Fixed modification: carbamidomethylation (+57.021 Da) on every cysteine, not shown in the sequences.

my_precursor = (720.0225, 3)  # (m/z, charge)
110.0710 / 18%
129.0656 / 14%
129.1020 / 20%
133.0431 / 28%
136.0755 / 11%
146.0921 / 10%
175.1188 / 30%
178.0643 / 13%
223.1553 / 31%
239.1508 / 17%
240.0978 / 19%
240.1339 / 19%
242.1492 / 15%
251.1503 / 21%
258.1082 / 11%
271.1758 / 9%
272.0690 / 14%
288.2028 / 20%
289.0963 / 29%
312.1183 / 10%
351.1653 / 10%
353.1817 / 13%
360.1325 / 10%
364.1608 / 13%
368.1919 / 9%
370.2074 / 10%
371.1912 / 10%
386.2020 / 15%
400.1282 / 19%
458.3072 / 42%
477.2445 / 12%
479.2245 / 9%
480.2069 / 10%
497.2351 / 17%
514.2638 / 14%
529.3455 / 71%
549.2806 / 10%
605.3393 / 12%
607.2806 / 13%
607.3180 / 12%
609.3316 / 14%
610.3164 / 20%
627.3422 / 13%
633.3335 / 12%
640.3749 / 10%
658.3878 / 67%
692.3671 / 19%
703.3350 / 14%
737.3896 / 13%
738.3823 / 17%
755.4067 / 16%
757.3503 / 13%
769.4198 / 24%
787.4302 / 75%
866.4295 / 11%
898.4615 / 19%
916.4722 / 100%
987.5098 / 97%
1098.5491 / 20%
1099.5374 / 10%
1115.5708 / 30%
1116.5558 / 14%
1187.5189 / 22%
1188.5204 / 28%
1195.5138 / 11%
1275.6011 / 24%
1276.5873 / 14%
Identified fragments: 175.1188 y1, 288.2028 y2, 458.3072 y4, 529.3455 y5, 658.3878 y6, 787.4302 y7, 916.4722 y8, 987.5098 y9, 1115.5708 y10, 1275.6011 y11, 386.2020 b3, 514.2638 b4, 627.3422 b5, 755.4067 b6, 271.1758 y2-NH3, 640.3749 y6-H2O, 769.4198 y7-H2O, 898.4615 y8-H2O, 1098.5491 y10-NH3, 549.2806 y10-H2O 2+, 757.3503 y13-H2O 2+, 239.1508 b2-H2O, 240.1339 b2-NH3, 368.1919 b3-H2O, 497.2351 b4-NH3, 609.3316 b5-H2O, 610.3164 b5-NH3, 737.3896 b6-H2O, 738.3823 b6-NH3, 866.4295 b7-NH3, 129.0656 internal-AG, 240.0978 internal-EQ-H2O, 242.1492 internal-QL, 258.1082 internal-EQ, 289.0963 internal-QC, 353.1817 internal-EQL-H2O, 360.1325 internal-CQA, 370.2074 internal-QLQ, 371.1912 internal-EQL, 133.0431 imm. C(cam)
Likeliest peptide: QKEQLQQCQAEEEAGLLR [99%]
Formula: C88H148N28O33S; Theoretical neutral mass: 2157.0484 Da; Precursor mass error: -1.3 ppm; Organism: Homo sapiens; Order not fixed by the main ion series: Q1-E3, G15-L16

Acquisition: The origin of the sample is Homo sapiens. Experimental condition: clinical group: histologically normal; time: adult; material: testis; extract: basic reversed-phase peptide fractionation; method: basic reversed-phase fractionation, LTQ Orbitrap Elite; fraction: 17. The proteins had been digested by trypsin. Fragmentation used: HCD.